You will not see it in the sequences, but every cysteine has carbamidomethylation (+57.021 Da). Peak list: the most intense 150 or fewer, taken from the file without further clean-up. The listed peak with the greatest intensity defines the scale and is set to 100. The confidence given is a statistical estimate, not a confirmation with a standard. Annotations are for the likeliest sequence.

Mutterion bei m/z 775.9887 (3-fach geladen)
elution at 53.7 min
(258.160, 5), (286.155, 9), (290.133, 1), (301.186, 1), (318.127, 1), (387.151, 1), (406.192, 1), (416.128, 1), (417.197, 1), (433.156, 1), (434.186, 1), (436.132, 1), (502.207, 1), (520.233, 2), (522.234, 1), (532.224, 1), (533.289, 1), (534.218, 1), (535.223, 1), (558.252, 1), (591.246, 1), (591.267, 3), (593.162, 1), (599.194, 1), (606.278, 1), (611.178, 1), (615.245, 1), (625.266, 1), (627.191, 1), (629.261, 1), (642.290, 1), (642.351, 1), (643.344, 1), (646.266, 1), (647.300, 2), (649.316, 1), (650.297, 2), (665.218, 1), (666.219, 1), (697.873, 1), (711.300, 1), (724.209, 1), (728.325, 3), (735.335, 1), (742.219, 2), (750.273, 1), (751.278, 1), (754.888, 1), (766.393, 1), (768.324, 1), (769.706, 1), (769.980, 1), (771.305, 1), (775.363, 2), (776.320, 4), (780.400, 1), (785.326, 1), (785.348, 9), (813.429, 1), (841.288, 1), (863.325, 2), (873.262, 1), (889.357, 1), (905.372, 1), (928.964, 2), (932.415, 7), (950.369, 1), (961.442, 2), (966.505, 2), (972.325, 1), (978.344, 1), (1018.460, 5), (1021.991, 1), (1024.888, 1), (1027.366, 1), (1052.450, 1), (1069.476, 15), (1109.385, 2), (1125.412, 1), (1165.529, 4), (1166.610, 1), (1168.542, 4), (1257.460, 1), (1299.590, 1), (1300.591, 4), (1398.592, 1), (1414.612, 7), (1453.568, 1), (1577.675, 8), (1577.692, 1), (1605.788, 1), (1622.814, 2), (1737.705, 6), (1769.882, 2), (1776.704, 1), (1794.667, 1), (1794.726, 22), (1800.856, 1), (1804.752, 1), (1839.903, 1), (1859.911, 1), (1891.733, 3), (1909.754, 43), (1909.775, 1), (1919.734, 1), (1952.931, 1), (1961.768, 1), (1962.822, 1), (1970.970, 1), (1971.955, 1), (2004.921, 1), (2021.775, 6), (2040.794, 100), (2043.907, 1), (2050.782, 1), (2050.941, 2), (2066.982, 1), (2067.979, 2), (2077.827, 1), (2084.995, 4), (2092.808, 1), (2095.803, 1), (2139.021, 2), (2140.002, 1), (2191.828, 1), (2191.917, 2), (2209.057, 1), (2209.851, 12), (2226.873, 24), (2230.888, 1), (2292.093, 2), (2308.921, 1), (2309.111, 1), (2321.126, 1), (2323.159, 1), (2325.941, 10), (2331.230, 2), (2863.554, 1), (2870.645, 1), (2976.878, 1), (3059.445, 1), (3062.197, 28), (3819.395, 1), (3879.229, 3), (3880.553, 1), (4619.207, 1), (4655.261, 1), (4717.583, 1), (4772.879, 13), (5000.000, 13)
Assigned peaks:
y4: 520.233
y5: 591.267
y6: 728.325
y7: 785.348
y8: 932.415
y9: 1069.476
y10: 1168.542
y11: 1299.590
y11^2: 650.297
y12: 1414.612
y13: 1577.675
y14: 1737.705
y15: 1794.726
y16: 1909.754
y17: 2040.794
y18: 2226.873
b2: 286.155
b3: 417.197
b4: 532.224
b8: 1027.366
b12^2: 771.305
y6-NH3: 711.300
y7-NH3: 768.324
y9-NH3: 1052.450
y15-H2O: 1776.704
y15-NH3^2: 889.357
y16-H2O: 1891.733
y18-NH3: 2209.851
a2: 258.160
parent-H2O^3: 769.980
parent: 2325.941
int(WM-CO): 290.133
int(WM): 318.127
int(WMD): 433.156
Proposed sequence: VWMDGCYDMVHFGHANACR
Reliability: very high, 99%
Competing matches: n/a
Formula: C99H140N30O28S4; Precursor error: +4.6 ppm; Matched intensity: 62%; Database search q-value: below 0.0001; Observed mass: 2324.944 Da; Residues whose order the peaks leave open: N16-R19

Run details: This sample is of Adineta vaga origin. Sample details: material: whole animal soluble protein extract. Digestion protease: trypsin. Instrument for these spectra: timsTOF Pro.